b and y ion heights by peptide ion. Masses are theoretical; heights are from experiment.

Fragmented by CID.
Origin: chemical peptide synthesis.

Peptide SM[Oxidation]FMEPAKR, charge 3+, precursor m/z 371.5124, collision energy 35
152.111 1 = y2++
175.119 3 = y1
235.075 15 = b2
236.156 13 = y4++
300.677 2 = y5++
303.214 1 = y2
382.143 2 = b3
439.731 100 = y7++
471.304 8 = y4
513.184 10 = b4
513.249 10 = y8++
600.346 3 = y5
642.226 1 = b5
731.387 1 = y6
810.316 1 = b7

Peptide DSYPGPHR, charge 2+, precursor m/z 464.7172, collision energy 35
175.119 9 = y1
203.066 2 = b2
233.630 2 = y4++
282.156 38 = y5++
312.178 1 = y2
363.688 30 = y6++
366.130 5 = b3
407.204 11 = y7++
409.231 6 = y3
520.204 1 = b5
563.305 100 = y5
617.257 1 = b6
726.368 4 = y6
754.315 5 = b7
813.400 1 = y7

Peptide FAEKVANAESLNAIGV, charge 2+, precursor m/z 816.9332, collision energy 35
288.192 5 = y3
348.155 4 = b3
359.229 3 = y4
416.222 1 = b8++
473.272 7 = y5
476.250 9 = b4
480.743 1 = b9++
524.259 1 = b10++
575.319 16 = b5
580.801 1 = b11++
586.356 7 = y6
637.822 10 = b12++
643.359 1 = y13++
646.356 28 = b6
673.341 97 = b13++
673.388 97 = y7
707.880 31 = y14++
729.883 100 = b14++
743.399 6 = y15++
758.394 21 = b15++
760.399 20 = b7
802.430 11 = y8
831.436 23 = b8
873.468 12 = y9
960.479 45 = b9
987.511 17 = y10
1047.510 9 = b10
1058.548 9 = y11
1157.616 2 = y12
1160.595 29 = b11
1274.638 13 = b12
1285.711 2 = y13
1345.675 25 = b13
1414.754 1 = y14
1458.759 2 = b14
1485.791 1 = y15
1515.780 1 = b15

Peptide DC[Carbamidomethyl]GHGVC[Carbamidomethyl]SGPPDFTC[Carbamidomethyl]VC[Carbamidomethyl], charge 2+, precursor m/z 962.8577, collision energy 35
276.065 1 = b2
278.117 5 = y2
333.086 1 = b3
437.153 1 = b8++
438.148 16 = y3
470.145 5 = b4
514.190 1 = b10++
527.167 4 = b5
539.195 16 = y4
620.229 2 = b12++
626.235 37 = b6
686.264 14 = y5
693.764 7 = b13++
744.288 9 = b14++
786.266 31 = b7
796.818 3 = y14++
801.291 10 = y6
824.303 29 = b15++
825.329 28 = y15++
873.837 100 = b16++
898.343 16 = y7
905.344 21 = y16++
930.319 63 = b9
995.396 75 = y8
1027.372 12 = b10
1052.418 36 = y9
1124.425 7 = b11
1139.450 24 = y10
1239.452 34 = b12
1299.480 29 = y11
1386.520 41 = b13
1398.549 1 = y12
1455.570 4 = y13
1487.568 28 = b14
1592.629 1 = y14
1647.599 14 = b15
1649.651 7 = y15
1746.667 5 = b16

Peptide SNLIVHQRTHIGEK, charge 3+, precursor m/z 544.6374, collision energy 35
167.092 1 = y3++
202.082 18 = b2
276.155 1 = y2
292.164 1 = y5++
315.166 16 = b3
333.177 3 = y3
420.738 3 = y7++
428.250 7 = b4
446.261 3 = y4
474.772 4 = b8++
484.767 12 = y8++
525.296 4 = b9++
527.319 27 = b5
553.297 17 = y9++
593.826 10 = b10++
602.831 89 = y10++
650.368 11 = b11++
659.373 82 = y11++
664.378 6 = b6
678.878 3 = b12++
684.367 1 = y6
715.915 100 = y12++
743.400 19 = b13++
772.936 4 = y13++
792.436 6 = b7
840.469 1 = y7
968.527 1 = y8
1105.586 1 = y9

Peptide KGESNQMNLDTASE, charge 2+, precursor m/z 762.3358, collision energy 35
235.092 15 = y2
306.130 5 = y3
315.166 1 = b3
388.174 1 = b7++
402.198 2 = b4
407.177 7 = y4
445.195 1 = b8++
501.737 2 = b9++
516.241 5 = b5
522.204 14 = y5
559.251 4 = b10++
609.775 19 = b11++
635.288 11 = y6
644.300 13 = b6
645.293 36 = b12++
688.809 100 = b13++
749.331 12 = y7
775.340 21 = b7
880.372 10 = y8
889.383 21 = b8
1002.467 41 = b9
1008.430 4 = y9
1117.494 31 = b10
1122.473 3 = y10
1209.505 3 = y11
1218.542 20 = b11
1289.579 54 = b12
1338.548 1 = y12
1376.611 2 = b13
1395.569 1 = y13

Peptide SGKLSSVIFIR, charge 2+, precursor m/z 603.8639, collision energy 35
175.119 2 = y1
237.140 1 = b5++
273.156 11 = b3
288.203 4 = y2
324.216 1 = y5++
330.190 1 = b7++
386.240 42 = b4
411.248 1 = y7++
435.271 15 = y3
460.266 3 = b9++
473.272 23 = b5
531.837 42 = y9++
548.355 22 = y4
560.304 17 = b6
560.348 17 = y10++
647.424 20 = y5
659.372 9 = b7
734.456 46 = y6
772.456 9 = b8
821.488 100 = y7
919.525 3 = b9
934.572 62 = y8
1032.609 8 = b10
1062.667 1 = y9